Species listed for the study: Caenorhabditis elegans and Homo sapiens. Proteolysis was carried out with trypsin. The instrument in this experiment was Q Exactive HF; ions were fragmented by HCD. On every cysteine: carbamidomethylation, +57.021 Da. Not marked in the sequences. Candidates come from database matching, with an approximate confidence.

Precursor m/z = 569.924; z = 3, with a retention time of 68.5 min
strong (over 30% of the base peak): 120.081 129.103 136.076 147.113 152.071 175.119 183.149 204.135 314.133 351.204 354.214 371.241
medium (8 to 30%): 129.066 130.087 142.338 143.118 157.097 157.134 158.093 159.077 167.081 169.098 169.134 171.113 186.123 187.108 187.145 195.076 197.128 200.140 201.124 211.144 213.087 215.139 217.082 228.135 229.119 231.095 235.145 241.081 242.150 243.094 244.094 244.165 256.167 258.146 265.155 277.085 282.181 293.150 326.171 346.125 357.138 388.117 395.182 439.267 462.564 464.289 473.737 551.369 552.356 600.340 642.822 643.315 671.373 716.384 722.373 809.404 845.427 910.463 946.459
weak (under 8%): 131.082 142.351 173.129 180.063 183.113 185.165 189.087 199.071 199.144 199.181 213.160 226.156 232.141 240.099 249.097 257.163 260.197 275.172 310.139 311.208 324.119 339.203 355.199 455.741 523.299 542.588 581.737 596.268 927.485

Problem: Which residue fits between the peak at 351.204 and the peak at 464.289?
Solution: The interval measures 113.085 and matches leucine or isoleucine (L/I), residue mass 113.084.

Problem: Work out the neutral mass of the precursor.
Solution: Evaluating 3 × (m/z − 1.00728) gives 1706.750 Da.

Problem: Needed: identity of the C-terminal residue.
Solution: K, that is, lysine.

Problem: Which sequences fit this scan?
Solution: EEM[Oxidation]ENIHSEEIFGK (very high)

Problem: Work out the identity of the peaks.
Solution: Imm-F = 120.081, y1-18 = 129.103, y1-17 = 130.087, y1 = 147.113, y2-18 = 186.123, y2-17 = 187.108, y2 = 204.135, a2 = 231.095, b2-18 = 241.081, int. SEE = 346.125, y3 = 351.204, b3-18 = 388.117, y4 = 464.289, y8(2+) = 473.737, y11-18(2+) = 642.822, y6 = 722.373, y7 = 809.404, y8 = 946.459

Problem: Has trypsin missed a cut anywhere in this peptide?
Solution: Count: 0.

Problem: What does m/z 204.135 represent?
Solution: For m/z 204.135, the assignment is y2: the last 2 residues (GK), charge 1+.